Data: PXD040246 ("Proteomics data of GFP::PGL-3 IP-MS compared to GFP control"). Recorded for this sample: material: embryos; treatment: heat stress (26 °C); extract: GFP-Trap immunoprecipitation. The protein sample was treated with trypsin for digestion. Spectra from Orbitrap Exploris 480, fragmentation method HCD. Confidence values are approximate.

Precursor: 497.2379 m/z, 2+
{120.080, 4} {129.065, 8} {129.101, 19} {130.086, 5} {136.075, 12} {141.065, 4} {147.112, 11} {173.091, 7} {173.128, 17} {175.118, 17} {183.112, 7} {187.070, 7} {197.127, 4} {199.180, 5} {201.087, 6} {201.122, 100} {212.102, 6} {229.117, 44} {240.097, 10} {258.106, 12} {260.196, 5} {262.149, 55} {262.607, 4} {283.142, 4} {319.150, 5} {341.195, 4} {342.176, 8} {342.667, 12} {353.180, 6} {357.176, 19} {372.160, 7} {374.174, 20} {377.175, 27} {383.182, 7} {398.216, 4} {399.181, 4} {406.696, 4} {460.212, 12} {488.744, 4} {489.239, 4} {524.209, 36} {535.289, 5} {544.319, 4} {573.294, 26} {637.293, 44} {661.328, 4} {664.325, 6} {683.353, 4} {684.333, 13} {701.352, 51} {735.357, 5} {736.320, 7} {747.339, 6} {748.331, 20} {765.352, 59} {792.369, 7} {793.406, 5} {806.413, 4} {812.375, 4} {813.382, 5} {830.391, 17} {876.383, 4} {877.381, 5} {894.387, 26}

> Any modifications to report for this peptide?
The answer is yes: oxidation on M5.

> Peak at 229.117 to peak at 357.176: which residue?
The gap is 128.059, which matches glutamine (Q), residue mass 128.059.

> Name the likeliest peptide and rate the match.
1. VEQLM[Oxidation]DSR (almost certain)

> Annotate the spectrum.
mz,ion
201.12,a2
765.35,y6
262.15,y2
701.35,y6-64
637.29,y5
229.12,b2
524.21,y4
377.18,y3
894.39,y7
573.29,y5-64
374.17,y6-18^2
748.33,y6-17
357.18,b3
175.12,y1
830.39,y7-64
460.21,y4-64
258.11,internal EQ
240.10,internal EQ-18
383.18,y6^2
747.34,y6-18
319.15,y5^2
262.61,y4^2
876.38,y7-18

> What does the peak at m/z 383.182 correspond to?
The peak at m/z 383.182 is the ion y6^2, which here means the last 6 residues (QLMDSR), charge 2+.

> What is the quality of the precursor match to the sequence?
The m/z calculates to 497.2371, so the error is +1.6 ppm.